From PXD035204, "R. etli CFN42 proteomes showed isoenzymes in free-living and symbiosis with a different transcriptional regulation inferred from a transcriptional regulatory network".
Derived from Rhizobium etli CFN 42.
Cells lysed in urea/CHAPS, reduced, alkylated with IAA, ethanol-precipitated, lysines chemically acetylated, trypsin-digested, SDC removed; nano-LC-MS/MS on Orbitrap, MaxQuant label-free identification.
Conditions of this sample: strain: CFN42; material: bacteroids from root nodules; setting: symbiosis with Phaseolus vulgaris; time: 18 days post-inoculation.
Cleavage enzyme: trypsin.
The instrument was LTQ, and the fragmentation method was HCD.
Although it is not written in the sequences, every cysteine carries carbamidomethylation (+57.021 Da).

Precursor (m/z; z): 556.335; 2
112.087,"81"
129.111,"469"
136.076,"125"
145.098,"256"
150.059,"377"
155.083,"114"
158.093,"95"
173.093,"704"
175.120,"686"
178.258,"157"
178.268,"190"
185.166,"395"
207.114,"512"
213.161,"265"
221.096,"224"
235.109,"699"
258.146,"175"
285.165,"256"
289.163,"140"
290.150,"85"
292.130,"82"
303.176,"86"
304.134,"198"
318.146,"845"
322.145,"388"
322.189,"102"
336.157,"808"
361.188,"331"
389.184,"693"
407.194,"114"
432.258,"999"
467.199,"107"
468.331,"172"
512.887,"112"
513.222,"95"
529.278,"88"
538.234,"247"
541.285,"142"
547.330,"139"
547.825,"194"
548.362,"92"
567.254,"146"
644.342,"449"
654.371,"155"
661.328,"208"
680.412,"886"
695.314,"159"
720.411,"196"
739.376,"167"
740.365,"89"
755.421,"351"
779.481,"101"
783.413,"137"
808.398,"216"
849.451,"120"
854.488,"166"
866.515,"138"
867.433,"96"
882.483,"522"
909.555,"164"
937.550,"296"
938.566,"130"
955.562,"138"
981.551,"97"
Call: IVVRPDVSAR
Probability correct: 0.99
Modifications: none; Backbone bonds with an ion: 6 of 9; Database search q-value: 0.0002; From protein: UvrABC system protein A (uvrA, Q2K8E5); Protein positions: 210-219; Taxon: Rhizobium etli; Observed mass: 1110.655 Da
Ions assigned:
y1 175.120
y4 432.258
y6 644.342
b2 213.161
b4 468.331
b6 680.412
b7 779.481
b8 866.515
b9 937.550
y1-NH3 158.093
y5-H2O 529.278
y7-NH3 783.413
y8-NH3 882.483
y9-NH3 981.551
b5-NH3 548.362
a2 185.166
a9 909.555
precursor-H2O++ 547.330
precursor-NH3++ 547.825
internal VSA 258.146
R-NH3 immonium 112.087